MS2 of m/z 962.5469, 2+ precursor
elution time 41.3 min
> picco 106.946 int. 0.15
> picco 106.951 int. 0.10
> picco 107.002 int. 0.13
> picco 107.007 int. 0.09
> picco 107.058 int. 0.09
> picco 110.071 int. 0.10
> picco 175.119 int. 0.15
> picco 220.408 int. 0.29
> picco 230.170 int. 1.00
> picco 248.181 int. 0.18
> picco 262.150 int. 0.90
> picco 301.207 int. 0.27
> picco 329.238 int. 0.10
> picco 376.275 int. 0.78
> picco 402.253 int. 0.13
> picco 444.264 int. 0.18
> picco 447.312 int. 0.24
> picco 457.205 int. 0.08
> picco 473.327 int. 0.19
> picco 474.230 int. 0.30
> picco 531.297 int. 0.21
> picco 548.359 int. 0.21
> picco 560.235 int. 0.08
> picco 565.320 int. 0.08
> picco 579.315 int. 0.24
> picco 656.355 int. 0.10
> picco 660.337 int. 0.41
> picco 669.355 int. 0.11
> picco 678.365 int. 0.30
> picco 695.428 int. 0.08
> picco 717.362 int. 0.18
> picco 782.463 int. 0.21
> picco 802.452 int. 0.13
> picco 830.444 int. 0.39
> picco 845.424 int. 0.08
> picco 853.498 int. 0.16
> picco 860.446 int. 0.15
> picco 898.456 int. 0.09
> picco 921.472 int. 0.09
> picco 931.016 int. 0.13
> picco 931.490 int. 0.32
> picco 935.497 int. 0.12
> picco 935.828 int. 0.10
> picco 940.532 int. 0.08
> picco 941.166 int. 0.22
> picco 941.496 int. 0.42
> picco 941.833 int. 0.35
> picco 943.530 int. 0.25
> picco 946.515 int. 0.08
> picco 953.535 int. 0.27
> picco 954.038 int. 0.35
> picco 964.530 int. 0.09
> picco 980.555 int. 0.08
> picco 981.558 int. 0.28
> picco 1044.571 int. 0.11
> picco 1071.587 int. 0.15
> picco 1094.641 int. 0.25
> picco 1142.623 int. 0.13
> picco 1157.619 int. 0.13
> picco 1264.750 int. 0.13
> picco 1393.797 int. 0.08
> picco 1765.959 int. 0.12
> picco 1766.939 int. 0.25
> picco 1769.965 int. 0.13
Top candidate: (+229.16)-ATEEGIIQASFTAK(+229.16) - firm, 99%
Molecular formula: C80[13C]8H144N18[15N]2O27
Error: +3.8 ppm
Source protein: Alpha-2-macroglobulin family protein (E8L03_03960, A0ABX6NE97)
Residues: 1281-1294
Organism: Oceanidesulfovibrio marinus
Termini: one end was not made by the enzyme
Residues the ladder does not order: none
What each peak is: 230.170 = tag ion; 301.207 = b1; 376.275 = y1; 402.253 = b2; 447.312 = y2; 531.297 = b3; 548.359 = y3; 660.337 = b4; 695.428 = y4; 717.362 = b5; 782.463 = y5; 802.452 = a6; 830.444 = b6; 853.498 = y6; 943.530 = b7; 953.535 = p-H2O++; 954.038 = p-H2O++ isotope; 964.530 = y7-NH3; 981.558 = y7; 1071.587 = b8; 1094.641 = y8; 1142.623 = b9; 1264.750 = y10; 1393.797 = y11

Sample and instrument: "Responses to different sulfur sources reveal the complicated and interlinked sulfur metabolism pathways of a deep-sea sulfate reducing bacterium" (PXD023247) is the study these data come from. Species sampled: Oceanidesulfovibrio marinus. Proteolysis: trypsin. The measurements used Q Exactive Plus as the mass spectrometer and HCD for fragmentation.